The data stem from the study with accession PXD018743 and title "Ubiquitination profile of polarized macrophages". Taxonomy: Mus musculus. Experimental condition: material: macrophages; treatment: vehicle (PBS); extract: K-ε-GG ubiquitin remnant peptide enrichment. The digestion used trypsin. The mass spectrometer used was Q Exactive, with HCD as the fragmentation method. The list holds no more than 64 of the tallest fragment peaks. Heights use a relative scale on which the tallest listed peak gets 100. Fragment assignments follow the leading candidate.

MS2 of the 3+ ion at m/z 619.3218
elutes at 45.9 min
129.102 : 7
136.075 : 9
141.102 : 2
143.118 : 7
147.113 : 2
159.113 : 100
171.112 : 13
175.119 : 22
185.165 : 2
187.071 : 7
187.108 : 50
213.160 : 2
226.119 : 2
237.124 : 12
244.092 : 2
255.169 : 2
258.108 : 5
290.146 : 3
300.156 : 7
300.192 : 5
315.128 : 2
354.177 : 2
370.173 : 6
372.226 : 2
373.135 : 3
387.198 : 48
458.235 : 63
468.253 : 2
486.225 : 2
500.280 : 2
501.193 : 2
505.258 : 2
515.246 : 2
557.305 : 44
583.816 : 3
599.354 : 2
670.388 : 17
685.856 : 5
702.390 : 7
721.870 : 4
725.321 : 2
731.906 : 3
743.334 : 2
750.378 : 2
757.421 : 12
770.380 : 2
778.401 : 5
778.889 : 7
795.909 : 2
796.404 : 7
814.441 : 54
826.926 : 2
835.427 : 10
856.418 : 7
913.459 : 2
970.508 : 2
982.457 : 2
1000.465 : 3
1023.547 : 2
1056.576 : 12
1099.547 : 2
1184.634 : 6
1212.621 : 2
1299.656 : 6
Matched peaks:
- y(1) +R, 175.119
- y(2) +D, 290.146
- y(3) +P, 387.198
- y(4) +A, 458.235
- y(5) +V, 557.305
- y(6) +L, 670.388
- y(7) +S, 757.421
- y(8) +G, 814.441
- y(9) +K(+114.04), 1056.576
- y(10) +Q, 1184.634
- y(12)^2 +AD, 685.856
- y(13)^2 +E, 750.378
- y(14)^2 +G, 778.889
- y(15)^2 +L, 835.427
- b(2) +SV, 187.108
- b(3) +L, 300.192
- b(10), 1099.547
- b(12) +SL, 1299.656
- y(3)-NH3, 370.173
- y(10)-H2O^2, 583.816
- y(14)-NH3^2, 770.380
- a(2), 159.113
- internal LG-CO, 143.118
- internal LG, 171.112
- internal VL-CO, 185.165
- internal GE, 187.071
- internal VL, 213.160
- internal DQ, 244.092
- internal GEA, 258.108
- internal LGE, 300.156
- internal ADQ, 315.128
- internal GEAD, 373.135
- internal K(+114.04)GSL, 500.280
Peptide candidates:
  SVLGEADQK(+114.04)GSLVAPDR, secure
Formula: C77H130N24O29; Error: +0.0 ppm; Cleavages seen: 14 of 16